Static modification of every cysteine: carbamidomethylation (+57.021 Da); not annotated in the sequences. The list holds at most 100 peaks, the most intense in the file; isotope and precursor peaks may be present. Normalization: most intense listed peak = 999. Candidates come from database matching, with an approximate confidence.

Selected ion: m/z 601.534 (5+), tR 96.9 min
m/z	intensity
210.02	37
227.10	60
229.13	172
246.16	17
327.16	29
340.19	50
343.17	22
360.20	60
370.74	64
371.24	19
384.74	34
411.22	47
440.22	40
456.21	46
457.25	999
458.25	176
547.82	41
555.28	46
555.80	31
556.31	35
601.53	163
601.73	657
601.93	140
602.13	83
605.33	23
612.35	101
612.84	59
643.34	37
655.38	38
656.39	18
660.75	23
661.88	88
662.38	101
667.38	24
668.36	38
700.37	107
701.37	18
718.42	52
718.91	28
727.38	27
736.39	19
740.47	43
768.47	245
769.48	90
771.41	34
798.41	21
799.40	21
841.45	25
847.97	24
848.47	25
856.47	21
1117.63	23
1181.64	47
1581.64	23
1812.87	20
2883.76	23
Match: IRDKAAIPTQEVLMQKPELAAGSVPNAR 99%
Modified residues: none | Formula: C130H223N39O40S | Share of listed intensity explained: 71% | Bonds covered: 15 of 27
Peak annotations: 246.16 = y2 | 360.20 = y3 | 457.25 = y4 | 229.13 = y4++ | 556.31 = y5 | 643.34 = y6 | 700.37 = y7 | 771.41 = y8 | 1181.64 = y12 | 841.45 = y16++ | 655.38 = b6 | 768.47 = b7 | 384.74 = b7++ | 547.82 = b10++ | 612.35 = b11++ | 661.88 = b12++ | 718.42 = b13++ | 847.97 = b15++ | 343.17 = y3-NH3 | 440.22 = y4-NH3 | 740.47 = a7 | 601.53 = p^5 | 227.10 = int. PE | 327.16 = int. PTQ | 340.19 = int. PEL | 411.22 = int. PELA | 456.21 = int. PTQE | 555.28 = int. PTQEV | 668.36 = int. PTQEVL | 458.25 = y4 M+1 | 612.84 = b11++ M+1 | 656.39 = b6 M+1 | 662.38 = b12++ M+1 | 701.37 = y7 M+1 | 718.91 = b13++ M+1 | 769.48 = b7 M+1 | 848.47 = b15++ M+1

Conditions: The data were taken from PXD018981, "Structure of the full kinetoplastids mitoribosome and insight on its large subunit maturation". Species in the dataset: Leishmania tarentolae and Trypanosoma cruzi cruzi. The digest was prepared with trypsin. Instrument = Q Exactive.